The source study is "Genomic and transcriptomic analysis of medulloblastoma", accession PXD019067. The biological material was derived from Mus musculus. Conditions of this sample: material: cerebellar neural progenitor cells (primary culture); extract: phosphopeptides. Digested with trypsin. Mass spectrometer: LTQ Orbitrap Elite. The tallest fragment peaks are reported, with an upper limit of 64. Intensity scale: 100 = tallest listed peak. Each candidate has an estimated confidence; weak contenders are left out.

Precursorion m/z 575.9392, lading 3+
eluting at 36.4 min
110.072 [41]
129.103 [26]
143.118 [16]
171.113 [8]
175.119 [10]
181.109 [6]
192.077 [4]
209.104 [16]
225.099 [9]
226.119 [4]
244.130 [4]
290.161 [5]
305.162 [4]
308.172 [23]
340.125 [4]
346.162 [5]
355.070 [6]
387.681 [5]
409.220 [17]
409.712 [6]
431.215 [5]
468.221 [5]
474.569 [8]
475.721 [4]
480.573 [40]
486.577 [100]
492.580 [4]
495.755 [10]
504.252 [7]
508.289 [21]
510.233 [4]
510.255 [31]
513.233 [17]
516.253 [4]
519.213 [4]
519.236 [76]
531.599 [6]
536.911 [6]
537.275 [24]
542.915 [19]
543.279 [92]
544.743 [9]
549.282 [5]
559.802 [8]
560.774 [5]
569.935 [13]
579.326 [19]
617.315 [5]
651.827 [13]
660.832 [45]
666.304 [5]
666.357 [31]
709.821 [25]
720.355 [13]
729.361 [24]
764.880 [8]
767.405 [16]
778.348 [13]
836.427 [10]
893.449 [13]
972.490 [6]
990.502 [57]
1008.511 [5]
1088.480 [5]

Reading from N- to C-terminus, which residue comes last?
Arginine (R)

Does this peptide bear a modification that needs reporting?
Yes, as follows: phosphorylation on S9.

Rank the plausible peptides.
VAHSDKPGS[Phospho]TSAVSFR, probability 0.99

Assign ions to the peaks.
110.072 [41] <Imm-H>
129.103 [26] <?>
143.118 [16] <a2>
171.113 [8] <b2>
175.119 [10] <y1>
181.109 [6] <int. AH-CO>
192.077 [4] <?>
209.104 [16] <int. AH>
225.099 [9] <int. HS>
226.119 [4] <?>
244.130 [4] <int. DK>
290.161 [5] <?>
305.162 [4] <y2-NH3>
308.172 [23] <b3>
340.125 [4] <int. HSD>
346.162 [5] <?>
355.070 [6] <?>
387.681 [5] <?>
409.220 [17] <y3>
409.712 [6] <?>
431.215 [5] <b9-H3PO4^2>
468.221 [5] <int. HSDK>
474.569 [8] <?>
475.721 [4] <?>
480.573 [40] <?>
486.577 [100] <?>
492.580 [4] <?>
495.755 [10] <y10-H3PO4^2>
504.252 [7] <?>
508.289 [21] <y4>
510.233 [4] <b5>
510.255 [31] <?>
513.233 [17] <?>
516.253 [4] <?>
519.213 [4] <?>
519.236 [76] <y14^3>
531.599 [6] <?>
536.911 [6] <?>
537.275 [24] <?>
542.915 [19] <y15^3>
543.279 [92] <precursor-H3PO4^3>
544.743 [9] <y10^2>
549.282 [5] <?>
559.802 [8] <y11-H3PO4^2>
560.774 [5] <b12-H3PO4^2>
569.935 [13] <precursor-H2O^3>
579.326 [19] <y5>
617.315 [5] <y12-H3PO4^2>
651.827 [13] <?>
660.832 [45] <y13-H3PO4^2>
666.304 [5] <y12^2>
666.357 [31] <y6>
709.821 [25] <y13^2>
720.355 [13] <?>
729.361 [24] <y14-H3PO4^2>
764.880 [8] <y15-H3PO4^2>
767.405 [16] <y7>
778.348 [13] <y14^2>
836.427 [10] <y8-H3PO4>
893.449 [13] <y9-H3PO4>
972.490 [6] <?>
990.502 [57] <y10-H3PO4>
1008.511 [5] <?>
1088.480 [5] <y10>